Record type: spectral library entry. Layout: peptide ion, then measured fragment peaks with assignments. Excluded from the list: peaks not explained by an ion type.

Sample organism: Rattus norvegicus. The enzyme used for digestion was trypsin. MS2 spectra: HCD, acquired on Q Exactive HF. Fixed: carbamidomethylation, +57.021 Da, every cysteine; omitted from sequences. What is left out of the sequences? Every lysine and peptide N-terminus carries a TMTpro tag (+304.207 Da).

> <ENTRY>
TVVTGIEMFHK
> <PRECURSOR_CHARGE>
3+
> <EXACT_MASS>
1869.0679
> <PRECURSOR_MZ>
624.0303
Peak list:
> 451.3200; I=100 [y1]
> 762.4683; I=85 [b5]
> 505.3307; I=67 [b2]
> 588.3792; I=52 [y2]
> 604.3994; I=47 [b3]
> 120.0811; I=46 [immonium F]
> 294.6930; I=44 [y2²⁺]
> 305.2143; I=38 [whole tag]
> 406.2620; I=36 [b1]
> 368.2285; I=28 [y3²⁺]
> 1004.5947; I=24 [b7]
> 705.4470; I=22 [b4]
> 875.5529; I=18 [b6]
> 744.4572; I=15 [b5-H2O]
> 735.4478; I=15 [y3]
> 285.1345; I=11 [FH internal]
> 143.1180; I=9 [GI-CO internal]
> 487.3201; I=8 [b2-H2O]
> 576.4042; I=7 [a3]
> 477.3356; I=7 [a2]
> 171.1129; I=7 [GI internal]
> 847.5565; I=7 [a6]
> 1135.6355; I=6 [b8]
> 866.4873; I=6 [y4]
> 257.1395; I=6 [FH-CO internal]
> 243.1340; I=5 [IE internal]
> 300.1555; I=5 [GIE internal]
> 159.0764; I=5 [TG internal]
> 378.2671; I=4 [a1]
Probability correct: 99%

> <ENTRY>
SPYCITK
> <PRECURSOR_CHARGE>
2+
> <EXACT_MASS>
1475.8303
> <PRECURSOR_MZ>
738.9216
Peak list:
> 305.2139; I=100 [whole tag]
> 392.2458; I=87 [b1]
> 552.3672; I=41 [y2]
> 451.3194; I=39 [y1]
> 421.1536; I=39 [PYC internal]
> 364.2511; I=32 [a1]
> 136.0757; I=26 [immonium Y]
> 812.3932; I=24 [b4]
> 1085.5975; I=20 [y6]
> 665.4518; I=16 [y3]
> 652.3614; I=14 [b3]
> 784.3979; I=13 [a4]
> 825.4816; I=12 [y4]
> 624.3671; I=11 [a3]
> 897.4796; I=7 [a5]
> 925.4745; I=6 [b5]
> 534.2383; I=6 [PYCI internal]
Probability correct: 99%